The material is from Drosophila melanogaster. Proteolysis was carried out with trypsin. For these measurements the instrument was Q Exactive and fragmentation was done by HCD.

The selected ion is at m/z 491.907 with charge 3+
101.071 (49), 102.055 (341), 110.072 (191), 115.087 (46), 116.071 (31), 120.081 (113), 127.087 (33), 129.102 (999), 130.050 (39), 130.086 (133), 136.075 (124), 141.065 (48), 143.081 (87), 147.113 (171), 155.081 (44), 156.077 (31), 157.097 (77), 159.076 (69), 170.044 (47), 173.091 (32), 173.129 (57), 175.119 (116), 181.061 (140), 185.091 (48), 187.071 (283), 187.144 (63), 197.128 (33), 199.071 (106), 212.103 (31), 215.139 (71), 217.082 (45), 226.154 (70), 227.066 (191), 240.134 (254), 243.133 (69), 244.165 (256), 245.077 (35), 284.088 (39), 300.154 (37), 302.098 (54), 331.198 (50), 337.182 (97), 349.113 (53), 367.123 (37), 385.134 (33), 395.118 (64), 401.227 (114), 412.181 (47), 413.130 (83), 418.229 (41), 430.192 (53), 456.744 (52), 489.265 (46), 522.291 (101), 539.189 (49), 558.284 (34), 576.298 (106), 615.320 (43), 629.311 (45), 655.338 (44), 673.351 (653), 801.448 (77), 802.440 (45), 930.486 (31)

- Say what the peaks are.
  147.11: y(1) +K, 244.17: y(2) +P, 331.20: y(3) +S, 418.23: y(4) +S, 489.27: y(5) +A, 576.30: y(6) +S, 673.35: y(7) +P, 337.18: y(7)²⁺, 801.45: y(8) +K, 401.23: y(8)²⁺, 930.49: y(9) +E, 522.29: y(10)²⁺ +L, 615.32: y(12)²⁺ +GE, 245.08: b(2) +ED, 302.10: b(3) +G, 129.10: y(1)-H2O, 130.09: y(1)-NH3, 226.15: y(2)-H2O, 157.10: y(3)-H2O²⁺, 558.28: y(6)-H2O, 655.34: y(7)-H2O, 456.74: y(9)-H2O²⁺, 227.07: b(2)-H2O, 284.09: b(3)-H2O, 413.13: b(4)-H2O, 102.06: a(1), 217.08: a(2), 141.07: int(SA-H2O), 159.08: int(SA), 185.09: int(PS), 187.07: int(GE), 215.14: int(EL-CO), 243.13: int(EL), 300.15: int(GEL), 430.19: int(PSASS)

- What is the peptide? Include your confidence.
  EDGELEKPSASSPK
Conf.: very strong, 99%
Not ruled out: none

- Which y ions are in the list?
  y1, y2, y3, y4, y5, y6, y7, y8, y9, y10 and y12.

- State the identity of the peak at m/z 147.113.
  Assignment for m/z 147.113: y(1), i.e. the last residue (K), charge 1+.

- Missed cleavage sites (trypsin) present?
  No, none.

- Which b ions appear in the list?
  b2 and b3.